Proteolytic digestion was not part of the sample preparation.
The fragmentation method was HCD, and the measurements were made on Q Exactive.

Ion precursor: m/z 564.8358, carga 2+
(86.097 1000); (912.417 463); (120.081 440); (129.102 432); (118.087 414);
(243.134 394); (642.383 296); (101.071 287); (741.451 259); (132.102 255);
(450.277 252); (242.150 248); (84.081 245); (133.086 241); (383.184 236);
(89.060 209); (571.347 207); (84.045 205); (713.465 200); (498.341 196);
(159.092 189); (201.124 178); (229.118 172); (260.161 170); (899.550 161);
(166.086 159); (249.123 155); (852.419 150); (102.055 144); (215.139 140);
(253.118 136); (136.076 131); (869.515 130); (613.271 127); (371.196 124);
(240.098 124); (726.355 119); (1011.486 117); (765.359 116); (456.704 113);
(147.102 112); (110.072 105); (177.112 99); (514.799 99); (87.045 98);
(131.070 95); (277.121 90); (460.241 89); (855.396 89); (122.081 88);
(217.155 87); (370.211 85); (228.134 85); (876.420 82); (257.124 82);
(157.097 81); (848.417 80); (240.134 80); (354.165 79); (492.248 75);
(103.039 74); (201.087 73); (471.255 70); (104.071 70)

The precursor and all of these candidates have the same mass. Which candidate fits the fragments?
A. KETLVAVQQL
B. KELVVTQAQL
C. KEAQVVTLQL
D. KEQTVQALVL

A; KETLVAVQQL.

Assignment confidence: 99%
Peak assignments: 84.045 E-H2O immonium, 84.081 K-NH3 immonium, 86.097 L/I immonium, 101.071 Q immonium, 102.055 E immonium, 132.102 y(1), 240.134 b(2)-H2O, 242.150 y(2)-H2O, 243.134 y(2)-NH3, 260.161 y(2), 370.211 y(3)-H2O, 371.196 y(3)-NH3, 571.347 b(5), 642.383 b(6), 741.451 b(7), 869.515 b(8)